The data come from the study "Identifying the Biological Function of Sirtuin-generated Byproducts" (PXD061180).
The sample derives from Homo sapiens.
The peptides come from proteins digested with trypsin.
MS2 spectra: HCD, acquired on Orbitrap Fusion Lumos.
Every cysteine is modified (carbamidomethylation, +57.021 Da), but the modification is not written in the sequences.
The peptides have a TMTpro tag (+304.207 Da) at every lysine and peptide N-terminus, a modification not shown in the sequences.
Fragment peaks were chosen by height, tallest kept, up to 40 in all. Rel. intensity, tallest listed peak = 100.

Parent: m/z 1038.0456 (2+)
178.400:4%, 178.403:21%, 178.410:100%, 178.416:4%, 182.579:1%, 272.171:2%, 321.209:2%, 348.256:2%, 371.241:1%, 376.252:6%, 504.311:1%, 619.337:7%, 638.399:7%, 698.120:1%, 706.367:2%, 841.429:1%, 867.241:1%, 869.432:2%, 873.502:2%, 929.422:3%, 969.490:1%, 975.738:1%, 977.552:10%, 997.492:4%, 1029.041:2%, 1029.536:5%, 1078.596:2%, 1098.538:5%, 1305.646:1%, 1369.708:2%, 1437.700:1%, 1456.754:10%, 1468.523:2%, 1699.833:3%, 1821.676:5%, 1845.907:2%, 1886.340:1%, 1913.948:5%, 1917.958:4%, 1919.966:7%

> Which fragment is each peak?
m/z 272.171: y(2) +PR
m/z 371.241: y(3) +V
m/z 638.399: y(6) +PGI
m/z 977.552: y(9) +PQN
m/z 1078.596: y(10) +T
m/z 1456.754: y(13) +SYQ
m/z 1699.833: y(15) +QD
m/z 376.252: b(1) +A
m/z 504.311: b(2) +Q
m/z 619.337: b(3) +D
m/z 706.367: b(4) +S
m/z 869.432: b(5) +Y
m/z 997.492: b(6) +Q
m/z 1098.538: b(7) +T
m/z 1437.700: b(10) +PQN
m/z 1305.646: b(9)-H2O
m/z 348.256: a(1)
m/z 969.490: a(6)
m/z 1029.041: prec-H2O^2
m/z 1029.536: prec-NH3^2

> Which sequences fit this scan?
AQDSYQTPQNPGIVPR (prob. 0.99)

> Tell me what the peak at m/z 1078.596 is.
Assignment for m/z 1078.596: y(10), i.e. the last 10 residues (TPQNPGIVPR), charge 1+.

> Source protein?
Serine/threonine-protein kinase SMG1 (SMG1, Q96Q15), residues 2233 to 2248.

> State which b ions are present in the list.
b1, b2, b3, b4, b5, b6, b7 and b10.

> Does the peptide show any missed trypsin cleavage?
No site was missed.